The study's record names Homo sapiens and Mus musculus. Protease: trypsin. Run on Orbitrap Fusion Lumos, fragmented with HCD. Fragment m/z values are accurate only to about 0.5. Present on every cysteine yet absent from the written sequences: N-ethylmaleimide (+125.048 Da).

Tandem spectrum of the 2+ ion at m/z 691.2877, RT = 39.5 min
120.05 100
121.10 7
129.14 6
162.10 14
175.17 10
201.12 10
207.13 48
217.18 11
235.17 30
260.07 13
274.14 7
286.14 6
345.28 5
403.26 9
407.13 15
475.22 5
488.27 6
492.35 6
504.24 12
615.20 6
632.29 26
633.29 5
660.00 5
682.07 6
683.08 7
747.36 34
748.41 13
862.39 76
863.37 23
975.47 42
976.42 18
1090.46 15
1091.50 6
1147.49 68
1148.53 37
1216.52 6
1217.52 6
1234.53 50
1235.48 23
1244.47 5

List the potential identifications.
FSGDLDDQTCR
Confidence in the match: 0.99
Other possibilities: none in contention

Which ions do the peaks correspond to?
* 862.39 = y6
* 1147.49 = y9
* 1234.53 = y10
* 207.13 = a2
* 975.47 = y7
* 1148.53 = y9 iso1
* 747.36 = y5
* 235.17 = b2
* 632.29 = y4
* 863.37 = y6 iso1
* 1235.48 = y10 iso1
* 976.42 = y7 iso1
* 1090.46 = y8
* 407.13 = b4
* 748.41 = y5 iso1
* 504.24 = y3
* 217.18 = b2-H2O
* 175.17 = y1
* 403.26 = y2
* 274.14 = b3-H2O
* 1216.52 = y10-H2O
* 492.35 = a5
* 488.27 = y7^2
* 615.20 = y4-NH3
* 1091.50 = y8 iso1
* 633.29 = y4 iso1

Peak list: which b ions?
b2 and b4.

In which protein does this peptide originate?
Lupus La protein (SSB, P05455, Homo sapiens), residues 236 to 246 (shared; other genes: 1).

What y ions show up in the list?
y1, y2, y3, y4, y5, y6, y7, y8, y9 and y10.

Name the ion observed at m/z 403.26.
Ion y2 is the peak at m/z 403.26: the last 2 residues (CR), charge 1+.